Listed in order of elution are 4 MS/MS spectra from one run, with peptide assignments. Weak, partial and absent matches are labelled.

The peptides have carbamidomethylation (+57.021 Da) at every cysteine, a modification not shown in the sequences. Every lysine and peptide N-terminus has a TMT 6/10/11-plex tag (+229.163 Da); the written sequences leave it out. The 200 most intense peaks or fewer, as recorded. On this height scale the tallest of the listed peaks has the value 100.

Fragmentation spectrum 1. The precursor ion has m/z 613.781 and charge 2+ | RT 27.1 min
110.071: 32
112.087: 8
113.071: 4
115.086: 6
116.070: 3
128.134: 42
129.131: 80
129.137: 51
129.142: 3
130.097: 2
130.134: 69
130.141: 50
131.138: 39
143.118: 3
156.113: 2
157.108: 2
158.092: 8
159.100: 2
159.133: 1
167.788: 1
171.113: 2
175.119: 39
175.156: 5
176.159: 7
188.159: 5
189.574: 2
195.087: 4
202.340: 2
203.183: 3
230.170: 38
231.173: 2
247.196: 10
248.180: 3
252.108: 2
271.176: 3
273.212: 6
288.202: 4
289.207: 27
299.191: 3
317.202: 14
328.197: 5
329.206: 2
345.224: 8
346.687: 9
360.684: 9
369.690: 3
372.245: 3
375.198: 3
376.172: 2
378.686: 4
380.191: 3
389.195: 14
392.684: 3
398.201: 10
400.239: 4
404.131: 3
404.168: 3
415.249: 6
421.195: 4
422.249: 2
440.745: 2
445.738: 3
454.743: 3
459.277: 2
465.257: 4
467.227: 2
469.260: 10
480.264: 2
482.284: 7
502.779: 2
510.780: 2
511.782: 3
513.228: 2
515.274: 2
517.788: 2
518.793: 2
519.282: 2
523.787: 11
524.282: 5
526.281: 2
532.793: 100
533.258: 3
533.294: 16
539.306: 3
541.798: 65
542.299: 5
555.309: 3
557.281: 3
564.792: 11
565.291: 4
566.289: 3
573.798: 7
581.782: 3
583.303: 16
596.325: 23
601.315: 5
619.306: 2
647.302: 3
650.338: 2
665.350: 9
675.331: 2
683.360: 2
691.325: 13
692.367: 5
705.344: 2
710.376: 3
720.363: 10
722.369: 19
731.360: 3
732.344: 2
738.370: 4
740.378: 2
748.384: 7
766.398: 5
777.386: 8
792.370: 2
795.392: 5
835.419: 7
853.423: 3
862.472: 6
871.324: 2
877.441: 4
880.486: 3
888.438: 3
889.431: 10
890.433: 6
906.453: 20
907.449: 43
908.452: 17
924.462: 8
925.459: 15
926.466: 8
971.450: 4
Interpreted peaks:
175.119,y1+ +R
288.202,y2+ +L
345.224,y3+ +G
482.284,y4+ +H
539.306,y5+ +G
596.325,y6+ +G
317.202,b1+ +S
157.108,y1-H2O+
158.092,y1-NH3+
271.176,y2-NH3+
328.197,y3-NH3+
465.257,y4-NH3+
665.350,y7-H3PO4+
400.239,b2-CH4SO+
533.258,b3-H3PO4+
647.302,b5-H3PO4+
392.684,b6-H3PO4++
421.195,b7-H3PO4++
289.207,a1+
564.792,prec-H3PO4++
581.782,prec-CH4SO++
252.108,internal-GGH
110.071,imm(H)
112.087,imm(R-NH3)
230.170,intact tag
128.134,reporter ion
129.131,reporter ion
129.137,reporter ion
129.142,reporter ion
130.134,reporter ion
130.141,reporter ion
131.138,reporter ion
231.173,intact tag 13C
565.291,prec-H3PO4++ 13C
First choice: SM[+15.9949]S[+79.9663]GGHGLR (confidence 0.75); else S[+79.9663]M[+15.9949]SGGHGLR (confidence 0.25)
The peaks do not settle the modification site.
From protein: Tuberin (TSC2, P49815)

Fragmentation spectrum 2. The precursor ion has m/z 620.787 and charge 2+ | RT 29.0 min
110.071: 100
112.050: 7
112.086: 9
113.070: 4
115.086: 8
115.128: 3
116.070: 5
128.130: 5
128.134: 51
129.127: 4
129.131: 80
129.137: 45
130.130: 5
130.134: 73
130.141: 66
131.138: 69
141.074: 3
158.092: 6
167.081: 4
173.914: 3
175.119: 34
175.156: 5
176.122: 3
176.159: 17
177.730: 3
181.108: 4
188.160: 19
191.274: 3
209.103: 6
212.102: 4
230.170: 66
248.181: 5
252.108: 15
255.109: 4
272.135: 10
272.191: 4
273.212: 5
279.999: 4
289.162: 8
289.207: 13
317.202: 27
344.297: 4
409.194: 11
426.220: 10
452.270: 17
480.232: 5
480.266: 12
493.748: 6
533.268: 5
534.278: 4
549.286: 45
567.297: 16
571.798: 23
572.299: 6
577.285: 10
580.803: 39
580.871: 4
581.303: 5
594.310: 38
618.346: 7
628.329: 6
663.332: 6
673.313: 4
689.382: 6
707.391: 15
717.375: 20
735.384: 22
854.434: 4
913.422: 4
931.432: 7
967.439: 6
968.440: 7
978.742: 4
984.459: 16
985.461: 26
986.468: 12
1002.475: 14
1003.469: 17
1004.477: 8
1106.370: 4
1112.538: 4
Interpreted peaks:
175.119,y1+ +R
289.162,y2+ +N
426.220,y3+ +H
594.310,y5+ +PA
317.202,b1+ +S
480.266,b2+ +Y
158.092,y1-NH3+
272.135,y2-NH3+
409.194,y3-NH3+
480.232,y4-NH3+
577.285,y5-NH3+
663.332,y6-H3PO4+
549.286,b3-H3PO4+
717.375,b5-H3PO4+
854.434,b6-H3PO4+
289.207,a1+
452.270,a2+
571.798,prec-H3PO4++
181.108,internal-AH-CO
209.103,internal-AH
252.108,internal-HN
110.071,imm(H)
112.086,imm(R-NH3)
230.170,intact tag
128.130,reporter ion
128.134,reporter ion
129.127,reporter ion
129.131,reporter ion
129.137,reporter ion
130.130,reporter ion
130.134,reporter ion
130.141,reporter ion
131.138,reporter ion
176.122,y1+ 13C
572.299,prec-H3PO4++ 13C
First choice: SYS[+79.9663]PAHNR (confidence 0.99)
Explained intensity: 70%
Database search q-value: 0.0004
From protein: Thyroid hormone receptor-associated protein 3 (THRAP3, Q9Y2W1)

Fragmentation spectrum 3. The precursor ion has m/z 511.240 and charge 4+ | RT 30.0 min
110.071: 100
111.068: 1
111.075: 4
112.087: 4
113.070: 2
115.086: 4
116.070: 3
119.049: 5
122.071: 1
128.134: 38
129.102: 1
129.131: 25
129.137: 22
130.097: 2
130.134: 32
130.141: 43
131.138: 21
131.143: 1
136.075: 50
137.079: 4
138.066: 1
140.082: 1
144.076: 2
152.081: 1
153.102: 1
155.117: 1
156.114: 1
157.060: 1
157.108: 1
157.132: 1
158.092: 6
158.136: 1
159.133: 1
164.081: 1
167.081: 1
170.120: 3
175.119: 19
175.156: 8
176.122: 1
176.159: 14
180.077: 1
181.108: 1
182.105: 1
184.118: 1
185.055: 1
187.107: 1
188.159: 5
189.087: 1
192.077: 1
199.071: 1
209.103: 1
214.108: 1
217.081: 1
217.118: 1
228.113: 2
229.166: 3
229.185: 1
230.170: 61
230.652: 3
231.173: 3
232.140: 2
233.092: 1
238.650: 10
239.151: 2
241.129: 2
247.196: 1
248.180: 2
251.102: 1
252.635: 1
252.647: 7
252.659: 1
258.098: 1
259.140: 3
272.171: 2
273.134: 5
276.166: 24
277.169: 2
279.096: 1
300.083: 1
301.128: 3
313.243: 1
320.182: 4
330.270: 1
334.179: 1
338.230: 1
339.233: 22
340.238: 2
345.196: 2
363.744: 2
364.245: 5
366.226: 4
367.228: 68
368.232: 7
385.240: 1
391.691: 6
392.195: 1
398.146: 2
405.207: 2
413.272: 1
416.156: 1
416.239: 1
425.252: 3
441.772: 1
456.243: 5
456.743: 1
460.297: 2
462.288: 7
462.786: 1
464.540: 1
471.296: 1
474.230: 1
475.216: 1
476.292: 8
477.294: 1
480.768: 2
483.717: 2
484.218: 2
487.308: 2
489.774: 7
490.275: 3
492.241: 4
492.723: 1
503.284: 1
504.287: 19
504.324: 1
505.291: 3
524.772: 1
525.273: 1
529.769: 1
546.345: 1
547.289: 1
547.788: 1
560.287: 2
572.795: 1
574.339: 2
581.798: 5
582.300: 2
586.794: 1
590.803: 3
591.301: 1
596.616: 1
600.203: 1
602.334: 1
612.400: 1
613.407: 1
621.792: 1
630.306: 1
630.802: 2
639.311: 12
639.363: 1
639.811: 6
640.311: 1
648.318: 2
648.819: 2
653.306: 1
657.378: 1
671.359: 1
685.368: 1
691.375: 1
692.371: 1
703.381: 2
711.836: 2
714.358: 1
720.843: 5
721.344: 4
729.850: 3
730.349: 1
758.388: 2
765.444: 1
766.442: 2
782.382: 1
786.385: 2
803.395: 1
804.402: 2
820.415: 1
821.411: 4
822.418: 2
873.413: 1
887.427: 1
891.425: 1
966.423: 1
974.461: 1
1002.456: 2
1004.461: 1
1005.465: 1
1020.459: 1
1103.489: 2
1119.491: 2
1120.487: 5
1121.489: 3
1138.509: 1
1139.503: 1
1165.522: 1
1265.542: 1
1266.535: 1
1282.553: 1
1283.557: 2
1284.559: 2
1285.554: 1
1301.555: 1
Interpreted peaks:
175.119,y1+ +R
276.166,y2+ +T
405.207,y3+ +E
492.241,y4+ +S
425.252,y5++ +K
489.774,y6++ +E
547.289,y7++ +D
367.228,b1+ +H
184.118,b1++
504.287,b2+ +H
252.647,b2++
334.179,b3++ +Y
782.382,b4+ +D
391.691,b4++
157.108,y1-H2O+
158.092,y1-NH3+
259.140,y2-NH3+
474.230,y4-H2O+
475.216,y4-NH3+
480.768,y6-H2O++
581.798,y8-H3PO4++
639.311,y9-H3PO4++
720.843,y10-H3PO4++
966.423,b6-H3PO4+
483.717,b6-H3PO4++
339.233,a1+
476.292,a2+
189.087,internal-SE-CO
199.071,internal-SE-H2O
217.081,internal-SE
251.102,internal-YD-CO
273.134,internal-HY-CO
279.096,internal-YD
301.128,internal-HY
416.156,internal-HYD
487.308,internal-EK
574.339,internal-EKS
602.334,internal-DEK
703.381,internal-EKSE
110.071,imm(H)
112.087,imm(R-NH3)
136.075,imm(Y)
230.170,intact tag
128.134,reporter ion
129.131,reporter ion
129.137,reporter ion
130.134,reporter ion
130.141,reporter ion
131.138,reporter ion
131.143,reporter ion
111.075,imm(H) 13C
137.079,imm(Y) 13C
176.122,y1+ 13C
231.173,intact tag 13C
277.169,y2+ 13C
340.238,a1+ 13C
368.232,b1+ 13C
392.195,b4++ 13C
477.294,a2+ 13C
484.218,b6-H3PO4++ 13C
490.275,y6++ 13C
505.291,b2+ 13C
547.788,y7++ 13C
582.300,y8-H3PO4++ 13C
639.811,y9-H3PO4++ 13C
640.311,y9-H3PO4++ 13C2
721.344,y10-H3PO4++ 13C
First choice: HHYDS[+79.9663]DEKSETR (confidence 0.99)
Explained intensity: 74%
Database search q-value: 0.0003
From protein: ATP-dependent RNA helicase DDX50 (DDX50, Q9BQ39)

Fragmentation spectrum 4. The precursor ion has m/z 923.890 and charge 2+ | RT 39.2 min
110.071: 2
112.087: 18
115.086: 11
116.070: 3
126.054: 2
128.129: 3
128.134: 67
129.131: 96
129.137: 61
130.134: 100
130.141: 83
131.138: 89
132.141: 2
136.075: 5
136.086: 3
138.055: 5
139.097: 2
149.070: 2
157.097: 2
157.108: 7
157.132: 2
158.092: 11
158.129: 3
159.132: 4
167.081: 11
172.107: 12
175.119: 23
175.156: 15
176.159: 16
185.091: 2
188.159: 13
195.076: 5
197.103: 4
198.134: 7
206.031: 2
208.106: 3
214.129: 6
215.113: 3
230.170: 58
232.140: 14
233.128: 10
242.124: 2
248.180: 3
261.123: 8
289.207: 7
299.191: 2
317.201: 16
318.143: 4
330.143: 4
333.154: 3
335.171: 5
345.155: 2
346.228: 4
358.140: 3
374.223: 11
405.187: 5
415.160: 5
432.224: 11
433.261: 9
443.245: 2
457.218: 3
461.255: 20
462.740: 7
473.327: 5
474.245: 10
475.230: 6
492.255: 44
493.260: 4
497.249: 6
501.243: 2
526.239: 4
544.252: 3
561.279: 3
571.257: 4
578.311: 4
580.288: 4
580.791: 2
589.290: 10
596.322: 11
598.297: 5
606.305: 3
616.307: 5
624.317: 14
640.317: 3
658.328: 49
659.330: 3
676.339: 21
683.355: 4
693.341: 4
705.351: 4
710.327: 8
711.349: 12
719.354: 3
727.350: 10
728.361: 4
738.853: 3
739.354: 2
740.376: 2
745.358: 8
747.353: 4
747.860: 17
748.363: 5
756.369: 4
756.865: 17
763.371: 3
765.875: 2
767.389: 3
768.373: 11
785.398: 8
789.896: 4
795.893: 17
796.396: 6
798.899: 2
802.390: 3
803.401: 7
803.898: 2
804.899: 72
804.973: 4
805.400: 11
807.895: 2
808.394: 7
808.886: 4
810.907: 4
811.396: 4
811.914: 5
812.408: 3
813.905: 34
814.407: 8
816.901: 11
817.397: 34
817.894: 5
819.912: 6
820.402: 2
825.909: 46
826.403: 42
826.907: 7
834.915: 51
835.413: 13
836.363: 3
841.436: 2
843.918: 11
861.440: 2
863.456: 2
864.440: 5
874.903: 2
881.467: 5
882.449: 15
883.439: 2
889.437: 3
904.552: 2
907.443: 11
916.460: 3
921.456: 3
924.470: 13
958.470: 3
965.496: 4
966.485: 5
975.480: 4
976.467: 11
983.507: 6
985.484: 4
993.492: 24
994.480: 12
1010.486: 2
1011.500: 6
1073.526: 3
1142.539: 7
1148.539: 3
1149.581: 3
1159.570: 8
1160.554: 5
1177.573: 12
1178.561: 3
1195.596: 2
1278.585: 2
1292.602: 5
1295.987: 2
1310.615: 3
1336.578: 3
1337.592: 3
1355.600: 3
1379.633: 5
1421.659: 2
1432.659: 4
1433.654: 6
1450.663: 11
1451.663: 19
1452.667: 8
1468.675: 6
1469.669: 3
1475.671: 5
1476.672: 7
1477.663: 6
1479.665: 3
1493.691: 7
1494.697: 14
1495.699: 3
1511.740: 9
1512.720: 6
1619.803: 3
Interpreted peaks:
175.119,y1+ +R
232.140,y2+ +G
492.255,y4+ +PY
317.201,b1+ +S
374.223,b2+ +G
461.255,b3+ +S
624.317,b4+ +Y
711.349,b5+ +S
768.373,b6+ +G
462.740,b7++ +R
157.108,y1-H2O+
158.092,y1-NH3+
214.129,y2-H2O+
215.113,y2-NH3+
474.245,y4-H2O+
475.230,y4-NH3+
561.279,y5-H3PO4+
658.328,y6-H3PO4+
443.245,b3-H2O+
606.305,b4-H2O+
693.341,b5-H2O+
907.443,b7-NH3+
993.492,b8-H3PO4+
497.249,b8-H3PO4++
289.207,a1+
346.228,a2+
433.261,a3+
596.322,a4+
683.355,a5+
740.376,a6+
874.903,prec-H3PO4++
318.143,internal-PYG
112.087,imm(R-NH3)
136.075,imm(Y)
230.170,intact tag
128.129,reporter ion
128.134,reporter ion
129.131,reporter ion
129.137,reporter ion
130.134,reporter ion
130.141,reporter ion
131.138,reporter ion
132.141,reporter ion 13C
493.260,y4+ 13C
659.330,y6-H3PO4+ 13C
First choice: SGSYSGRS[+79.9663]PS[+79.9663]PYGR (confidence 0.99)
Explained intensity: 46%
From protein: Cyclin-dependent kinase 12 (CDK12, Q9NYV4)

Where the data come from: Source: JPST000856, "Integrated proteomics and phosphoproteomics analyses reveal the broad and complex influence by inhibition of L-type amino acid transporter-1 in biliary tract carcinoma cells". Taxon: Homo sapiens. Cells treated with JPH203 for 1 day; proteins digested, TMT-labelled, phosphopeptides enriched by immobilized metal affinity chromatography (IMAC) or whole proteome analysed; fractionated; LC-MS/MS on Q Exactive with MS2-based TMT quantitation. Sample details: strain: KKU-100; material: biliary tract cancer cells; extract: IMAC phosphopeptide enrichment. Enzymatic digestion was performed using trypsin. The instrument in this experiment was Q Exactive.